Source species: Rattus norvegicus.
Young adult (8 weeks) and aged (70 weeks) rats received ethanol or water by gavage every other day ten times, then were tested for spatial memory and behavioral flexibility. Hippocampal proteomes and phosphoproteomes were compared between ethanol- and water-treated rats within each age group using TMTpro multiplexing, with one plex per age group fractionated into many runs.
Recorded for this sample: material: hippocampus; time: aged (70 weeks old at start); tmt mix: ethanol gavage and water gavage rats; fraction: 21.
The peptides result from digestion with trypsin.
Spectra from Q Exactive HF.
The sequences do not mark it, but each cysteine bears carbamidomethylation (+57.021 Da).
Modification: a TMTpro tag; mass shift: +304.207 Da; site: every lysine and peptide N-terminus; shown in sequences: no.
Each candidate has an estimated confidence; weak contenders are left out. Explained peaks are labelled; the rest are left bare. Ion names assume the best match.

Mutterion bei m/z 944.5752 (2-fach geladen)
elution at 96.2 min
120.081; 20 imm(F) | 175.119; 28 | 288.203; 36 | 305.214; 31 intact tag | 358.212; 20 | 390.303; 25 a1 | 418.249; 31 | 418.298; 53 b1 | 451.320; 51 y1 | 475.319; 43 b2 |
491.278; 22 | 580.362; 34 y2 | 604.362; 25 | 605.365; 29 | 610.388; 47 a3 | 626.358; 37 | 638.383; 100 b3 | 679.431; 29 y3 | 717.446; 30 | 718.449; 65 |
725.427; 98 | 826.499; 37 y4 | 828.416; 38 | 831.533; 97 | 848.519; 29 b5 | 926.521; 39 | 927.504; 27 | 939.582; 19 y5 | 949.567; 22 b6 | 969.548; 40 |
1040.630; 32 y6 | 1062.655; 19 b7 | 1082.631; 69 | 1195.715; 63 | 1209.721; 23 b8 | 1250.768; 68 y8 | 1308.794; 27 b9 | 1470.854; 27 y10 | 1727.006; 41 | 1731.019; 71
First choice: IGYPITLFVEK
Confidence: 99%
Modified residues: only the fixed ones
Formula: C79[13C]14H148N14[15N]4O22
Monoisotopic mass: 1887.1367 Da
Matched intensity: 45%
Cleavages seen: 9 of 10
Specificity: one end was not made by the enzyme
Order not fixed by the main ion series: P4-I5